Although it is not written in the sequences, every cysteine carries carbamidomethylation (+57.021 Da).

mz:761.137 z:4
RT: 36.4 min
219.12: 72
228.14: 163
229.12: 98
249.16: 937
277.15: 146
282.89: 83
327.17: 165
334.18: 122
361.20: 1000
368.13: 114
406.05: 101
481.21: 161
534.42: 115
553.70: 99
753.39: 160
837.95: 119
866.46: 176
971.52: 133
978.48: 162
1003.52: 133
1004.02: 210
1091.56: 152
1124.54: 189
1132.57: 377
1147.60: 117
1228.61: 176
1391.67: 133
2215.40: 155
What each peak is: 228.14 (b(2)) | 327.17 (internal-PTQ) | 361.20 (y(2)) | 837.95 (y(13)(2+)) | 866.46 (y(14)(2+)) | 978.48 (y(7)) | 1091.56 (y(8)) | 1228.61 (y(9)) | 1391.67 (y(10))
Proposed sequence: NIPTQAGLGGGSADAGGLLYHLNQIFDWR
Est. probability: 90%
Lower-ranked matches: none in contention
Chemical formula: C136H205N39O41
Calculated mass: 3040.5155 Da
Observed mass: 3040.519 Da
Residues whose order the peaks leave open: N1-I2, P3-A15, G17-L19, N23-D27, W28-R29

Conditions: Sample conditions: organism: Helicobacter pylori. Peptides were produced with trypsin as the protease.